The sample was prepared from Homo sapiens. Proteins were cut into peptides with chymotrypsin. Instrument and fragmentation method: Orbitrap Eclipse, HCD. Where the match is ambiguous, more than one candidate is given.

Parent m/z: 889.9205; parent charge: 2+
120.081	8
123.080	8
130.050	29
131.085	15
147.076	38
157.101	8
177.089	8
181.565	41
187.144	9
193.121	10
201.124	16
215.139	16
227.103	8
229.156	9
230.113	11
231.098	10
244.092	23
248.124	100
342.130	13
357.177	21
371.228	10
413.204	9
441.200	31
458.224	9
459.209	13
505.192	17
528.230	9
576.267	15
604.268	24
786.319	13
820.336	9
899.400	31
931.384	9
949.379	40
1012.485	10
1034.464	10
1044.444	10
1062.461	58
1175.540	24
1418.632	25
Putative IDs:
- YPEDVSEELIQDITQ | 99%
Modified residues: none
Chemical formula: C77H119N17O31
Calculated mass: 1777.8258 Da
Error: +0.4 ppm
Intensity explained: 69%
Protein: Moesin (MSN, P26038)
Position in protein: 85-99
Species: Homo sapiens
Termini: one end was not made by the enzyme
Annotation: [(130.050, "y1-NH3"), (147.076, "y1"), (187.144, "int IT-CO"), (215.139, "int IT"), (227.103, "int PE"), (230.113, "y2-H2O"), (231.098, "y2-NH3"), (244.092, "int QD"), (248.124, "y2"), (342.130, "int PED"), (357.177, "int IQD"), (441.200, "int PEDV"), (458.224, "y4-H2O"), (459.209, "y4-NH3"), (505.192, "b4"), (528.230, "int PEDVS"), (820.336, "b7"), (949.379, "b8"), (1034.464, "a9"), (1044.444, "b9-H2O"), (1062.461, "b9"), (1175.540, "b10"), (1418.632, "b12")]